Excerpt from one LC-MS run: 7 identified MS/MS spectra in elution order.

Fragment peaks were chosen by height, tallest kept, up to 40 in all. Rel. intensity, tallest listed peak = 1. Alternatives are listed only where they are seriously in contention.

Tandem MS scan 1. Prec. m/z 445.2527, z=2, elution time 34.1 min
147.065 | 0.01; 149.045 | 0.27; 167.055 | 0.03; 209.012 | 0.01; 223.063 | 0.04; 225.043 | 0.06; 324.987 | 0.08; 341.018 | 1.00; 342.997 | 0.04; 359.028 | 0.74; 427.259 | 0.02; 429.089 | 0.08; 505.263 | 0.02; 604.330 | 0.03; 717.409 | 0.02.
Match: ATLVTQEK [good, 90%]
Mods: none | Precursor mass error: -0.9 ppm | Share of listed intensity explained: 3%
Peak identities: 505.263 = y4, 604.330 = y5, 717.409 = y6

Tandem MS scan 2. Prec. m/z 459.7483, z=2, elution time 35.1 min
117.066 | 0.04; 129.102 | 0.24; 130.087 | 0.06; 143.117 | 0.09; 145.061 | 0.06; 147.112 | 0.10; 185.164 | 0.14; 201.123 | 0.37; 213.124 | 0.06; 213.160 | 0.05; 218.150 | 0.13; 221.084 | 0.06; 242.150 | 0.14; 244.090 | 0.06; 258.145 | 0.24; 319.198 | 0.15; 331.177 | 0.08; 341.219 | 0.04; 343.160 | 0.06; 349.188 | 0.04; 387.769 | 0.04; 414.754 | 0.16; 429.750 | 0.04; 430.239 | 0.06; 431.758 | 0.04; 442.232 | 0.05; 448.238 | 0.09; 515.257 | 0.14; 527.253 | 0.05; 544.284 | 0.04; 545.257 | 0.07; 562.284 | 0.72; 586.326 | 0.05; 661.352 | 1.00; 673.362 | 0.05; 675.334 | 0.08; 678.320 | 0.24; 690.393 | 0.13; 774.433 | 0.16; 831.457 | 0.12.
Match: SGLVNETAK [firm, 99%]
Mods: none | Precursor mass error: +0.3 ppm | Share of listed intensity explained: 70%
Peak identities: 117.066 = a2, 129.102 = y1-H2O, 130.087 = y1-NH3, 145.061 = b2, 147.112 = y1, 185.164 = int. LV-CO, 201.123 = y2-NH3, 213.160 = int. LV, 218.150 = y2, 258.145 = b3, 319.198 = y3, 331.177 = y6++, 343.160 = int. VNE, 448.238 = y4, 545.257 = y5-NH3, 562.284 = y5, 661.352 = y6, 774.433 = y7, 831.457 = y8

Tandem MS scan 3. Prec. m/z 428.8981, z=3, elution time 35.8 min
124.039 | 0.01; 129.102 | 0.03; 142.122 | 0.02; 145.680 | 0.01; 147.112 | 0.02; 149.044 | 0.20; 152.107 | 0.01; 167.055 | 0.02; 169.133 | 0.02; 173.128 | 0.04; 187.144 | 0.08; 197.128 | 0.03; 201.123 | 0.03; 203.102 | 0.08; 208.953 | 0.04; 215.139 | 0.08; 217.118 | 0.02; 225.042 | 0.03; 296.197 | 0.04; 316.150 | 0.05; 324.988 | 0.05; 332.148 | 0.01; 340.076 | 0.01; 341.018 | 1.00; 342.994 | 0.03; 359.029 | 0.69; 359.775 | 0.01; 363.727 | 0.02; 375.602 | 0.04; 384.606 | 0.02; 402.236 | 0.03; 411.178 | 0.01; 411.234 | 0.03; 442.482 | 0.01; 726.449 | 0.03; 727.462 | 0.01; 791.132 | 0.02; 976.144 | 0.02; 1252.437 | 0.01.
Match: ISDENPVKPASK [good, 90%]
Mods: none | Precursor mass error: +0.3 ppm | Share of listed intensity explained: 9%
Peak identities: 129.102 = y1-H2O, 147.112 = y1, 173.128 = a2, 201.123 = b2, 217.118 = y2-NH3, 316.150 = b3, 363.727 = y7++, 402.236 = y4, 726.449 = y7

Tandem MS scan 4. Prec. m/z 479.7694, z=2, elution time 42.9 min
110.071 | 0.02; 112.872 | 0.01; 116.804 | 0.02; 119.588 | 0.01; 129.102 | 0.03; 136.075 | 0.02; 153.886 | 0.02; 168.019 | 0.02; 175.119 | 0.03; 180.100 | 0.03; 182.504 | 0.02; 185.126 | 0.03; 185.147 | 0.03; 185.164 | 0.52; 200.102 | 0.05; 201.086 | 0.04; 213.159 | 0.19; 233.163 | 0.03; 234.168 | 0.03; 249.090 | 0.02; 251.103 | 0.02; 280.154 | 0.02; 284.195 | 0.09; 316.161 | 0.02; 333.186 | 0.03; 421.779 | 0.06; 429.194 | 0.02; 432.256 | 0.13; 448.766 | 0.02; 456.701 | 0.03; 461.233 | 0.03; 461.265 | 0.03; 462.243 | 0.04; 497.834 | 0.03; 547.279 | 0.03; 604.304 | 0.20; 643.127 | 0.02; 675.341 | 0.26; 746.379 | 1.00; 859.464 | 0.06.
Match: VIAAGDVTGR [firm, 99%]
Mods: none | Precursor mass error: -0.1 ppm | Share of listed intensity explained: 79%
Peak identities: 175.119 = y1, 185.126 = int. IA, 185.164 = a2, 200.102 = int. AAG, 213.159 = b2, 284.195 = b3, 316.161 = y3-NH3, 333.186 = y3, 432.256 = y4, 547.279 = y5, 604.304 = y6, 675.341 = y7, 746.379 = y8, 859.464 = y9

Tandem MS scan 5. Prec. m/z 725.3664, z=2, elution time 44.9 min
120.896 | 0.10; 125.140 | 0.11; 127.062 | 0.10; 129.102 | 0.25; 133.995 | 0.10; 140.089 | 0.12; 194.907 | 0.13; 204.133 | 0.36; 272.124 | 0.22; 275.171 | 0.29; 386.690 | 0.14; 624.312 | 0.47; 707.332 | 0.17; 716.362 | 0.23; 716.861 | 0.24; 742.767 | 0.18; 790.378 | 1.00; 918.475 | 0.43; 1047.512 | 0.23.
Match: TTSLEKPSEAMAGK [good, 90%]
Mods: none | Precursor mass error: +0.1 ppm | Share of listed intensity explained: 79%
Peak identities: 129.102 = y1-H2O, 204.133 = y2, 272.124 = b3-H2O, 275.171 = y3, 386.690 = y8-H2O++, 624.312 = y12++, 716.362 = precursor-H2O++, 716.861 = precursor-NH3++, 790.378 = y8, 918.475 = y9, 1047.512 = y10

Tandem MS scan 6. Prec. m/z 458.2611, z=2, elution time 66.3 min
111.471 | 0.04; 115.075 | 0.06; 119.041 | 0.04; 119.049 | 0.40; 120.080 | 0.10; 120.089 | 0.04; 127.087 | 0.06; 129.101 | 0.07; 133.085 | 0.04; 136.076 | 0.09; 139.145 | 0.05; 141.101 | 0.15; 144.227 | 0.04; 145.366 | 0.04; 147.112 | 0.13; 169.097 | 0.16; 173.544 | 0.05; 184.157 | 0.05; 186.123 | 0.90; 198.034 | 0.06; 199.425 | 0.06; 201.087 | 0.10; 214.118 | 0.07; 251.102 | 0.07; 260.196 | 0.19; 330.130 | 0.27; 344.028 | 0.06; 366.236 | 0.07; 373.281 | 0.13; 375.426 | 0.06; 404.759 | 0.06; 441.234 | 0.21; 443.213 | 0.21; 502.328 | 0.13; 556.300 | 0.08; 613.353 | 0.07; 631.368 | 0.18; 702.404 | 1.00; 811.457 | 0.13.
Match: NVAEELLK [firm, 99%]
Mods: none | Precursor mass error: +0.4 ppm | Share of listed intensity explained: 60%
Peak identities: 129.101 = y1-H2O, 147.112 = y1, 186.123 = a2, 201.087 = int. AE, 214.118 = b2, 260.196 = y2, 330.130 = int. AEE, 373.281 = y3, 443.213 = int. AEEL, 502.328 = y4, 613.353 = y5-H2O, 631.368 = y5, 702.404 = y6

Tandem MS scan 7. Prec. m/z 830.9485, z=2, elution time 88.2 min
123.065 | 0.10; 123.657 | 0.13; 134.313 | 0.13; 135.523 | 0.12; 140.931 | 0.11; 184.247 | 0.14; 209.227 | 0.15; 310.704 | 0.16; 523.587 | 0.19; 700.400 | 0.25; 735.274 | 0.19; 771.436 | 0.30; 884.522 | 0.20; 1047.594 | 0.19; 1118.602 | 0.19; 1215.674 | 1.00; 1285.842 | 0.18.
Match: STVGTPAYIAPEVLSR [good, 90%]
Mods: none | Precursor mass error: -0.4 ppm | Share of listed intensity explained: 52%
Peak identities: 700.400 = y6, 771.436 = y7, 884.522 = y8, 1047.594 = y9, 1215.674 = y11

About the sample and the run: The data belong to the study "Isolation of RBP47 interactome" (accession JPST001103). The sample material stems from Arabidopsis thaliana. The study asks whether the stress granule protein TSN acts as a scaffold for stress granule composition in Arabidopsis. GFP-RBP47 protein complexes were immunoprecipitated from leaves of wild-type and tsn1 tsn2 double knockout plants under normal (23°C) or heat stress (39°C, 60 min) conditions. Free-GFP plants were the control, with two biological replicates. Protease: trypsin. The instrument used was LTQ Orbitrap.